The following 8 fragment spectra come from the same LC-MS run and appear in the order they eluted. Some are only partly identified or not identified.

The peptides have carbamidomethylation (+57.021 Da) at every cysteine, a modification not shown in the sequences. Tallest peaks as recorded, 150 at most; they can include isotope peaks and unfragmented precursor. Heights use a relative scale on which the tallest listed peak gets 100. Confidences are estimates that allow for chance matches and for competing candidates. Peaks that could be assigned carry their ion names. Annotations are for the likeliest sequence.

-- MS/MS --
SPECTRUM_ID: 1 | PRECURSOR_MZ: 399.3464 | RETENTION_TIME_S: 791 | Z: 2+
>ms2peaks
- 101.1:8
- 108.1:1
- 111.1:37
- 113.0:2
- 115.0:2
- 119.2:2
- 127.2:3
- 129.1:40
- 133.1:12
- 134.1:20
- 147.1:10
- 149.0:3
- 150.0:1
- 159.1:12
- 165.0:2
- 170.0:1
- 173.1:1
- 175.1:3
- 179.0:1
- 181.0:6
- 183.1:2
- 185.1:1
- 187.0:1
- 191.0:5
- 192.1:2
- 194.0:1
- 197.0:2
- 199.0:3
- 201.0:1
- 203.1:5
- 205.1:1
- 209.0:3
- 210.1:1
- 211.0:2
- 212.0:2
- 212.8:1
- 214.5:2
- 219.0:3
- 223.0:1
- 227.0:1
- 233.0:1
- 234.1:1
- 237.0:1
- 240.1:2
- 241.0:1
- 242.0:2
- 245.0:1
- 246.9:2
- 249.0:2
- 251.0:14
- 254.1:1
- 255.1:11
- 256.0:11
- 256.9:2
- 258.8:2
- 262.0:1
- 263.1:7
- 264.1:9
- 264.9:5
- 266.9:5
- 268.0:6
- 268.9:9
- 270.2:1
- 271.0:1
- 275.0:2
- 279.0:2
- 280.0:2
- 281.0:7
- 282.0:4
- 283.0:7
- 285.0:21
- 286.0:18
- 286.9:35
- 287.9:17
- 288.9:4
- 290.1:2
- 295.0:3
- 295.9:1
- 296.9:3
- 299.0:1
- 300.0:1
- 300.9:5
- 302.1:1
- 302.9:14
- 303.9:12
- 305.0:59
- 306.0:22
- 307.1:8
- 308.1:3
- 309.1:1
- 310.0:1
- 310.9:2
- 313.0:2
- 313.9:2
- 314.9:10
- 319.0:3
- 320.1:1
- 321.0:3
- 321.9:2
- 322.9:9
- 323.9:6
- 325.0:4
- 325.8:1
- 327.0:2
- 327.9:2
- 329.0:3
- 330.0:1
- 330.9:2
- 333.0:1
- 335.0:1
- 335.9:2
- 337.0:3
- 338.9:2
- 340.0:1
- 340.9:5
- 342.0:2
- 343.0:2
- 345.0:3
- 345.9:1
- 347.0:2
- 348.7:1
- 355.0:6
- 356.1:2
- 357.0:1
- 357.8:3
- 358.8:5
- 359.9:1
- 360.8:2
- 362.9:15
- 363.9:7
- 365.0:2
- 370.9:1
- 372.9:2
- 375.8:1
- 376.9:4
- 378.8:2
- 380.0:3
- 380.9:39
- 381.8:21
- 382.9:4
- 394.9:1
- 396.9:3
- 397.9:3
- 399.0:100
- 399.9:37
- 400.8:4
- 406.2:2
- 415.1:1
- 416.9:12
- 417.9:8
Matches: unknown

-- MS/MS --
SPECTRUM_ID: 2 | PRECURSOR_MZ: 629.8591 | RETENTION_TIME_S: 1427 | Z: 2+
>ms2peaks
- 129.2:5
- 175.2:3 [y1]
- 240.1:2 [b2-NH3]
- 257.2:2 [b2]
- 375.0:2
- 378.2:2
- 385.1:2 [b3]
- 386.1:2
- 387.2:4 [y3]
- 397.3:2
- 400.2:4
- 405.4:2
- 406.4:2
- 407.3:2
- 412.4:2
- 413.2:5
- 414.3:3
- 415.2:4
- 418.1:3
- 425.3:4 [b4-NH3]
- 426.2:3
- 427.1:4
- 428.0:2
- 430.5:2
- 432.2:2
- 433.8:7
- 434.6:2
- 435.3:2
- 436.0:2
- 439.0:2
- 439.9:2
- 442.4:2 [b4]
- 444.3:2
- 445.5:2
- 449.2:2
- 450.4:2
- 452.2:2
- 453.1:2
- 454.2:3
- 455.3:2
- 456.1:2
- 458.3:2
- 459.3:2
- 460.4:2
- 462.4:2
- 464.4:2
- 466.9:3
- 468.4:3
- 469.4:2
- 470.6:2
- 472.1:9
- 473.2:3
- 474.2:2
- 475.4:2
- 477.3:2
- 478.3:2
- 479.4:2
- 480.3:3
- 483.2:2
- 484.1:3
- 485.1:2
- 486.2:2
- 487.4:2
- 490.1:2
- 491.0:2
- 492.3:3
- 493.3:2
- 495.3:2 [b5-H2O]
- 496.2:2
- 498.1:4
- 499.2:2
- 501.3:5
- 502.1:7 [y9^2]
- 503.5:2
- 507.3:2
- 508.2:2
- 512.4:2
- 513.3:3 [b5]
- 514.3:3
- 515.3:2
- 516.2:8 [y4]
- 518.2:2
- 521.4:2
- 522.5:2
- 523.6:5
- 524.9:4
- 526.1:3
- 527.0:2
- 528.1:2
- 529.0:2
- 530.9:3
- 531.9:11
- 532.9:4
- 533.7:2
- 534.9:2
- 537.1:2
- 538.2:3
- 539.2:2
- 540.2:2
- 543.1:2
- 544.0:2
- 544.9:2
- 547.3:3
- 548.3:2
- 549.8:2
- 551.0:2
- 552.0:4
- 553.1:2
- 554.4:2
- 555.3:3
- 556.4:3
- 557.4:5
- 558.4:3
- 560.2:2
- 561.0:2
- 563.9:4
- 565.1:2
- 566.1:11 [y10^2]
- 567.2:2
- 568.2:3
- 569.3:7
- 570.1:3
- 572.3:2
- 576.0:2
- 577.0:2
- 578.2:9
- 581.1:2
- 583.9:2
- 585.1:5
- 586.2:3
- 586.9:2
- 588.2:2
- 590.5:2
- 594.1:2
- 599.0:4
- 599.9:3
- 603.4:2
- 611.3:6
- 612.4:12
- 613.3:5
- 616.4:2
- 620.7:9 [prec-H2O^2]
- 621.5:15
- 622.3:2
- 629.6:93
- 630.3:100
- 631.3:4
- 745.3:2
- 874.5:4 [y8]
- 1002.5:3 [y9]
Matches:
  KQKGAETELVR | 40%
  other | 60%

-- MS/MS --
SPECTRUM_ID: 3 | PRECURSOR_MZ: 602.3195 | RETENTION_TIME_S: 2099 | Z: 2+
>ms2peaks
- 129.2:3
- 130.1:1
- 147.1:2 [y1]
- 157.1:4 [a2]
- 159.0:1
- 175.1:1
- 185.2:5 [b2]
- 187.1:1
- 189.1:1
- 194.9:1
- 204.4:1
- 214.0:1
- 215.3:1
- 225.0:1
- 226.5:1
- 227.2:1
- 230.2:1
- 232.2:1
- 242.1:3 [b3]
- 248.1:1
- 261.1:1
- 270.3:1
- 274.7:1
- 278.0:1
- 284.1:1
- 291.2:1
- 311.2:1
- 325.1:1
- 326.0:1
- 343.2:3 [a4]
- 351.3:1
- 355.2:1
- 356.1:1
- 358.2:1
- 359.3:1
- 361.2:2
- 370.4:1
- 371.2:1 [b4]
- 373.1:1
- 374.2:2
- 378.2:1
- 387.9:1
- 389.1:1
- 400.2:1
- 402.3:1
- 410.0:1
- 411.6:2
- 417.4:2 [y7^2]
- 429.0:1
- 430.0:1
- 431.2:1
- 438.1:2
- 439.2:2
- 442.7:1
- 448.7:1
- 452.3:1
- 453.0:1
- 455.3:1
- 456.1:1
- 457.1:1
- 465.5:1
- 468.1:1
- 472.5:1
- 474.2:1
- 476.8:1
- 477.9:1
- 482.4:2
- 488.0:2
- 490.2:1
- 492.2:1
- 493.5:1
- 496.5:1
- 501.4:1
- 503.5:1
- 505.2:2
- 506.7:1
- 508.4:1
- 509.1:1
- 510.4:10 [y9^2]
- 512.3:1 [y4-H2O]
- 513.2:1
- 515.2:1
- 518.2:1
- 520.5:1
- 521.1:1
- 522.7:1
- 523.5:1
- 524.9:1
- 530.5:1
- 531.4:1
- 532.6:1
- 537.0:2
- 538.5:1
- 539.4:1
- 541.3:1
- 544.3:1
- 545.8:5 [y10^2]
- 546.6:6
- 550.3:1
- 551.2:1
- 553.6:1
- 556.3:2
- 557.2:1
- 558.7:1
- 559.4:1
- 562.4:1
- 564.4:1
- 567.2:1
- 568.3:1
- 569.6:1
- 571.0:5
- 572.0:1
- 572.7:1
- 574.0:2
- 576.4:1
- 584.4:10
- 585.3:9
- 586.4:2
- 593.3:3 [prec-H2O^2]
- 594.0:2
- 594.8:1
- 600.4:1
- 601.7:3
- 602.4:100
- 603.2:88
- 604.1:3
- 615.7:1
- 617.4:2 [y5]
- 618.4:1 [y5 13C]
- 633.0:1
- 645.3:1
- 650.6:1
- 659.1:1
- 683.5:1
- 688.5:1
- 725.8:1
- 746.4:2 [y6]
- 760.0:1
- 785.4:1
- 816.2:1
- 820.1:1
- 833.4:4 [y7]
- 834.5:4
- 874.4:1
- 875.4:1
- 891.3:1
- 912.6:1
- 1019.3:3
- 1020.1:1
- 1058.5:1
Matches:
  LAGESESNLRK | 90%

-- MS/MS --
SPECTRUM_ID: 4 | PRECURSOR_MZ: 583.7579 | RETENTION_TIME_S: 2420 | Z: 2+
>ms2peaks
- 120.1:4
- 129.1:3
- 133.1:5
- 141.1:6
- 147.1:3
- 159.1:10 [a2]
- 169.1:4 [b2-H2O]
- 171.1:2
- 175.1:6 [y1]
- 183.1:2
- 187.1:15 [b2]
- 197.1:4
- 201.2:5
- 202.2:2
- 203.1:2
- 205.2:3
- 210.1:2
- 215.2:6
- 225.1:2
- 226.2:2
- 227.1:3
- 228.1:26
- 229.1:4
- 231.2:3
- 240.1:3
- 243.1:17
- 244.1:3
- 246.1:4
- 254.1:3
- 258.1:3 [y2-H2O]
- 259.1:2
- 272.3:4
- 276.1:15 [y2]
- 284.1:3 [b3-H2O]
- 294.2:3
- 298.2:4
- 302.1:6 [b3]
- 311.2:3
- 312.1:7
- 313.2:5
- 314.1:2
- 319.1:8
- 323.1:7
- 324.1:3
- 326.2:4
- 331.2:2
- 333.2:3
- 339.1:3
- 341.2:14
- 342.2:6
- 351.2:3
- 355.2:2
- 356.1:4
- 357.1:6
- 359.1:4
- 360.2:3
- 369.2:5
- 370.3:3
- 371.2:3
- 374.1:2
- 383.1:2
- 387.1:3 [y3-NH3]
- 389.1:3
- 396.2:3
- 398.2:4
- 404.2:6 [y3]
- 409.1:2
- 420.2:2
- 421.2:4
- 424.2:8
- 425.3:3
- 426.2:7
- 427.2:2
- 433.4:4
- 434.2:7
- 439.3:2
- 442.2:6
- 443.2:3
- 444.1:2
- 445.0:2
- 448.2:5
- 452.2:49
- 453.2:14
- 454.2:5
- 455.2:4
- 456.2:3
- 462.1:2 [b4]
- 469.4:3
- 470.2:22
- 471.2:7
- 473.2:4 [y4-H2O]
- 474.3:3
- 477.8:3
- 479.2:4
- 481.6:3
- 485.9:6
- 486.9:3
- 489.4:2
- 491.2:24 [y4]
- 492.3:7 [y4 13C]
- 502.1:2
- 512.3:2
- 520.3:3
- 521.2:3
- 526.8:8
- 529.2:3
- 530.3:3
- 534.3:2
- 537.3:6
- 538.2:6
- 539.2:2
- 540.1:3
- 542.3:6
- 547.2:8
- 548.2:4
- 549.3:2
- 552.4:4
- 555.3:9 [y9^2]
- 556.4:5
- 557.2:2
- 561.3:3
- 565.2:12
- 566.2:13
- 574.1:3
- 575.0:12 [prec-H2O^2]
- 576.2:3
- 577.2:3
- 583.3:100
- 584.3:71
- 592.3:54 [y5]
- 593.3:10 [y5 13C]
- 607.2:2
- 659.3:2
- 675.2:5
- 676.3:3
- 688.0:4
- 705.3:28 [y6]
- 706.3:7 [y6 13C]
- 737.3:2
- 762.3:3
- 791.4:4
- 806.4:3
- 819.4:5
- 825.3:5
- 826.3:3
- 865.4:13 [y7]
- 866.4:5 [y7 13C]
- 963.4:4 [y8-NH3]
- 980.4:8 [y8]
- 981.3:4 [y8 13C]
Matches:
  GEDCLTSQTR | 99%

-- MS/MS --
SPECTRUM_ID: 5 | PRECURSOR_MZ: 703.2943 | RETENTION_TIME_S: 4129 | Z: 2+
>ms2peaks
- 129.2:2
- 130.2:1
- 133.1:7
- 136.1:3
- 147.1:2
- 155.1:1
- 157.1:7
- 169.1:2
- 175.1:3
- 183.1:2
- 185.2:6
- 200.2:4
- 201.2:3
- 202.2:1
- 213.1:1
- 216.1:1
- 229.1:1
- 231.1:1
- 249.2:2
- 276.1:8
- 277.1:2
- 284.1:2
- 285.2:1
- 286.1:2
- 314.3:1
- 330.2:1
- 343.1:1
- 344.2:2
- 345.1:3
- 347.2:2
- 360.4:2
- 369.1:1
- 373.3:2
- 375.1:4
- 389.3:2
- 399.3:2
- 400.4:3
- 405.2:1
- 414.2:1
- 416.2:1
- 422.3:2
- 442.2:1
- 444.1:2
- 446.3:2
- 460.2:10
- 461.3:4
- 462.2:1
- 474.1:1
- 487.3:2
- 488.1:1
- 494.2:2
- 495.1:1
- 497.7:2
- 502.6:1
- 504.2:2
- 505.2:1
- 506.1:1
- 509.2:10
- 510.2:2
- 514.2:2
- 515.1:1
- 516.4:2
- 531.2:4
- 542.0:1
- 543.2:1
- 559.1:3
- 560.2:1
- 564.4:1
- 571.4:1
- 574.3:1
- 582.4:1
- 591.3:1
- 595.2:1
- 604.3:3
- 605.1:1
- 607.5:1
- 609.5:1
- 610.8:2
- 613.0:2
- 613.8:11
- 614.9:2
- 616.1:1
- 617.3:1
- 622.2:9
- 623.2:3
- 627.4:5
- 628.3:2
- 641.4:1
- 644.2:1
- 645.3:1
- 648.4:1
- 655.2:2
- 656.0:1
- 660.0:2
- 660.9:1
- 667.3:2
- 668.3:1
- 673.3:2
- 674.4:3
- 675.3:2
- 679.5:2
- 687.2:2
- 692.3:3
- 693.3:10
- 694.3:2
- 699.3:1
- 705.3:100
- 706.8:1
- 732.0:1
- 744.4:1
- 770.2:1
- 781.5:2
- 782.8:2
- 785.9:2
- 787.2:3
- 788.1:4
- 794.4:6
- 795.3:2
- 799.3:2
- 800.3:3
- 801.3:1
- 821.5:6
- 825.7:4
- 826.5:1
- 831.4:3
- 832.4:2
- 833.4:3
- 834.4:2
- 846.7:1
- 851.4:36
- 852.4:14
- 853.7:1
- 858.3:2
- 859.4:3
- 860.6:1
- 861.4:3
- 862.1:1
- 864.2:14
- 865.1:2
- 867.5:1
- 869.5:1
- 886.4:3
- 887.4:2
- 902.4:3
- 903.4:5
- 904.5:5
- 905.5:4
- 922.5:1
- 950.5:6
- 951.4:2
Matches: no reliable match

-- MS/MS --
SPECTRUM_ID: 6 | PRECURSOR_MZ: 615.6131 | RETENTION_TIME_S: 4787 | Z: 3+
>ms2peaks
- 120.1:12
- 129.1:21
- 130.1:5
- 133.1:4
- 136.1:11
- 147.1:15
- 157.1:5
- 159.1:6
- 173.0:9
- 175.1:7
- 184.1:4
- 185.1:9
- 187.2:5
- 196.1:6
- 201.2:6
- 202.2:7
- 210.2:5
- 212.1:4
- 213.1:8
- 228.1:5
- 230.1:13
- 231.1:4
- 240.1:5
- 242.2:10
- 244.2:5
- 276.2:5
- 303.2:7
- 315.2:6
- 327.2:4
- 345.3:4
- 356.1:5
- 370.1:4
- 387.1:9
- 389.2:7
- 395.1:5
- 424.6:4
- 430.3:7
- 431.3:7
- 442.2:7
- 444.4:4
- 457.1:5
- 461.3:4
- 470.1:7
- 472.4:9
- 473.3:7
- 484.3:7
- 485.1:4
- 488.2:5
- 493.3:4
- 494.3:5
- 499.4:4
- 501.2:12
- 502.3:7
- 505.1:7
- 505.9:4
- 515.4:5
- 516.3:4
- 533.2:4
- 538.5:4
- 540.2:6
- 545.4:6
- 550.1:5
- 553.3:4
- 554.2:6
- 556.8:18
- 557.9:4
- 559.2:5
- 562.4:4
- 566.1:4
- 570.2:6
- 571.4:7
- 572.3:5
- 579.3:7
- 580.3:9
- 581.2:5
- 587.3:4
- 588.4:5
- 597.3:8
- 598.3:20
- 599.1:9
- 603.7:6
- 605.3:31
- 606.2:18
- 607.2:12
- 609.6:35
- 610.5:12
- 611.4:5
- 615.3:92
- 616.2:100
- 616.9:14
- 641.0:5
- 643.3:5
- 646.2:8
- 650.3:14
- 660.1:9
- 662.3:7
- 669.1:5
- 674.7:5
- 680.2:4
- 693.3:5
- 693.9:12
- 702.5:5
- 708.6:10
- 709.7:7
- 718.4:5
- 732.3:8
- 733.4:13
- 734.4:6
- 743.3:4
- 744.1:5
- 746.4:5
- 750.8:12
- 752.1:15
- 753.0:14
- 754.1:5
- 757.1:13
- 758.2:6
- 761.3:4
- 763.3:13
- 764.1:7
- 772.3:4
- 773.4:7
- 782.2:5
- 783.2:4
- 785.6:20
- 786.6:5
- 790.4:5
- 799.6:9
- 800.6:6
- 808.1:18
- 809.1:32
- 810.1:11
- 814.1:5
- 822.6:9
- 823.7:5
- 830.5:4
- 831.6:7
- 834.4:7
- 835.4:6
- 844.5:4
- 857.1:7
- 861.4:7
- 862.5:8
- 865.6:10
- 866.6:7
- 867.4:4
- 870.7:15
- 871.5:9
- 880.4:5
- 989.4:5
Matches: no peptide assigned

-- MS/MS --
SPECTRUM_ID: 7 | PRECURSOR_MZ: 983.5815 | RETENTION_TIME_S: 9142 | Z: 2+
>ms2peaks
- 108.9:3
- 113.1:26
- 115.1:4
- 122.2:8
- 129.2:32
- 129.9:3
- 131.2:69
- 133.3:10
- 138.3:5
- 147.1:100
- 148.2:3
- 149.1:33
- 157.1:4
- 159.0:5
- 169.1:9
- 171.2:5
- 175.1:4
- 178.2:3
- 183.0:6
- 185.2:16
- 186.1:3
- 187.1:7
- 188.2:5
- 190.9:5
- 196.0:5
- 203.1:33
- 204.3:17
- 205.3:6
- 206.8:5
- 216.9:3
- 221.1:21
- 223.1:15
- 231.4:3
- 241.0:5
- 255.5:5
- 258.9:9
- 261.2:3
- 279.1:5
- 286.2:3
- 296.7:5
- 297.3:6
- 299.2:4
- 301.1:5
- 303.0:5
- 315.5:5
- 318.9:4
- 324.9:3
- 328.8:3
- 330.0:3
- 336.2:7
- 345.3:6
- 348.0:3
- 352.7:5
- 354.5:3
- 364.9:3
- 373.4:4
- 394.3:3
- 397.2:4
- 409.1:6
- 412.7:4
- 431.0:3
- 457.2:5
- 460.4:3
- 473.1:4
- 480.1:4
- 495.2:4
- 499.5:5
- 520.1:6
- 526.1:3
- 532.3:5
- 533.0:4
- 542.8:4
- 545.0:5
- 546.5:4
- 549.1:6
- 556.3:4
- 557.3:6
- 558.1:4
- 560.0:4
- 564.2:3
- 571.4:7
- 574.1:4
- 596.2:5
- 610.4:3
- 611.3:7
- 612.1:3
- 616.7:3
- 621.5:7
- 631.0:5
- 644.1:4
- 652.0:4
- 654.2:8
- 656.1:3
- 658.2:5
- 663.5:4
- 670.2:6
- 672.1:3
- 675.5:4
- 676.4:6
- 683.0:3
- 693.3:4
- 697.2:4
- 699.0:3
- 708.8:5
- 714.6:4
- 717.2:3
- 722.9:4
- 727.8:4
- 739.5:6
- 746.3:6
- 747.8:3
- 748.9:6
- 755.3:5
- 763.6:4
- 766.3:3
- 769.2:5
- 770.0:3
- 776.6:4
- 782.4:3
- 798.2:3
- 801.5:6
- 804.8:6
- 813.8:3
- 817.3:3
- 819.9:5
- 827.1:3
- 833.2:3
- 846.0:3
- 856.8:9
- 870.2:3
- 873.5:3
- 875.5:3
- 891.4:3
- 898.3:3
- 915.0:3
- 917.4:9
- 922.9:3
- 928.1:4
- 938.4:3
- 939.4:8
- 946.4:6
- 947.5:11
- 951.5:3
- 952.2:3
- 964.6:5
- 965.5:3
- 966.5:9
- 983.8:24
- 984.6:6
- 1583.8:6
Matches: none found

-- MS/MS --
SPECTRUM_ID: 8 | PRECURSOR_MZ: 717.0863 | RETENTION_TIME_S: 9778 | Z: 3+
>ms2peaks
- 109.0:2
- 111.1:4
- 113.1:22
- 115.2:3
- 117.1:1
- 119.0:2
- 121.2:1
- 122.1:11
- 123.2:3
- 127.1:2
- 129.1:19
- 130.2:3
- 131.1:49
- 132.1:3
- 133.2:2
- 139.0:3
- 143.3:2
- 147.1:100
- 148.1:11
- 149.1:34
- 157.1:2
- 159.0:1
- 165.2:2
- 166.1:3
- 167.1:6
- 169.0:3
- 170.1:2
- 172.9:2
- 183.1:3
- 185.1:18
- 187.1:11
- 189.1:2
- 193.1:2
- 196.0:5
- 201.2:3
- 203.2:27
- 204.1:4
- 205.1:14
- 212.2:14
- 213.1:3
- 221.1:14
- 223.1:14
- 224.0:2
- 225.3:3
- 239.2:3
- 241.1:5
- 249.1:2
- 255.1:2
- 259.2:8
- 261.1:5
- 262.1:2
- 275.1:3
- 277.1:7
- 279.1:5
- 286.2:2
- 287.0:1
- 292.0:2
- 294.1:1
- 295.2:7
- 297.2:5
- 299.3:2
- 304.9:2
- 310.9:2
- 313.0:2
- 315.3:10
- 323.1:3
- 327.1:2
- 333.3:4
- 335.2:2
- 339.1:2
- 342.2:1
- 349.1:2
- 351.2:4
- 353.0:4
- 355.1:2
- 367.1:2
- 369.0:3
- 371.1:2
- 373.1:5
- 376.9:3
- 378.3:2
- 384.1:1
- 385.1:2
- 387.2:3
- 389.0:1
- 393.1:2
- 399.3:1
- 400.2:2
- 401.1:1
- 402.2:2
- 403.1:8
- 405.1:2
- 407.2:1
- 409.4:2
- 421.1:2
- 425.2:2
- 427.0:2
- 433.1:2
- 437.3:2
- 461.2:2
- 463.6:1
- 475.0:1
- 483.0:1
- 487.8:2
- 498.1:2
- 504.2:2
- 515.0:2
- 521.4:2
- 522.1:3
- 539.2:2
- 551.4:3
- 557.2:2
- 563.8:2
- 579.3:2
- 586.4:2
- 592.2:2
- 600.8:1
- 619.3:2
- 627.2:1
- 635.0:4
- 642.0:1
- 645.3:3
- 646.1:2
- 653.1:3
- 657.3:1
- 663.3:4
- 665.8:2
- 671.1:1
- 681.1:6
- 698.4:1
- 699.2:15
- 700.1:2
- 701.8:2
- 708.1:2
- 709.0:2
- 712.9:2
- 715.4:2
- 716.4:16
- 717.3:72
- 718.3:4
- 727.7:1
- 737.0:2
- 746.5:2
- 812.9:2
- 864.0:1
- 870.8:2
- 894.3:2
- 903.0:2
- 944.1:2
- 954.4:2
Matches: none found

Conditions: This one is from Mus musculus. Sample conditions: material: foetal testis; time: embryonic day 16.5; genotype: wild type; treatment: benzonase; extract: anti-HA immunoprecipitation. Proteins were cut into peptides with trypsin. Setup: Orbitrap Fusion Lumos, HCD. Low-resolution MS/MS; allow 0.5 m/z on fragment masses.